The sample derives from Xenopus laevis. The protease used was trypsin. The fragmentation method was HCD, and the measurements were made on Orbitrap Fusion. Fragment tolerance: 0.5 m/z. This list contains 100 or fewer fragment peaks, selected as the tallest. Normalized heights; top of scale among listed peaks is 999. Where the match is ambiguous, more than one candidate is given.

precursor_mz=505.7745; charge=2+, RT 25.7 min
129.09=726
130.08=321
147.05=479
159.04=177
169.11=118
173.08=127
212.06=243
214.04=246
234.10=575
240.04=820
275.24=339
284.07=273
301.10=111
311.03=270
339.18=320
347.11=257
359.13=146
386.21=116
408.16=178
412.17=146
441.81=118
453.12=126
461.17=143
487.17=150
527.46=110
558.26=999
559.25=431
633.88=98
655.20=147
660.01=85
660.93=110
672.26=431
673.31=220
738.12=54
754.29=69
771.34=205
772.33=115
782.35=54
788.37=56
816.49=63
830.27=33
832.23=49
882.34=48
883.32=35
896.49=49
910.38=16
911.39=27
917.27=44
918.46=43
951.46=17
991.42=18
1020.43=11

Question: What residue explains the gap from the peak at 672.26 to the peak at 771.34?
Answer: The residue matching the gap of 99.08 is valine (V), residue mass 99.07.

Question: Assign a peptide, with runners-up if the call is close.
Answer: (-17.03)-QQVNPWKK, 0.99

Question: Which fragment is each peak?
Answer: 129.09 = y(1)-H2O, 147.05 = y(1), 159.04 = Imm-W, 212.06 = a(2), 240.04 = b(2), 275.24 = y(2), 311.03 = a(3), 339.18 = b(3), 386.21 = y(6)^2+, 453.12 = b(4), 461.17 = y(3), 558.26 = y(4), 559.25 = y(4) iso1, 655.20 = y(5)-NH3, 672.26 = y(5), 673.31 = y(5) iso1, 754.29 = y(6)-NH3, 771.34 = y(6), 772.33 = y(6) iso1, 882.34 = y(7)-NH3

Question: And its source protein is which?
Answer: Propionyl-CoA carboxylase beta chain, mitochondrial (pccb.L, Q6P7H8), residues 528 to 535 (not unique: other genes encoding it, 1).

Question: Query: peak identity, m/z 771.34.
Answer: m/z 771.34 is y(6): the last 6 residues (VNPWKK), charge 1+.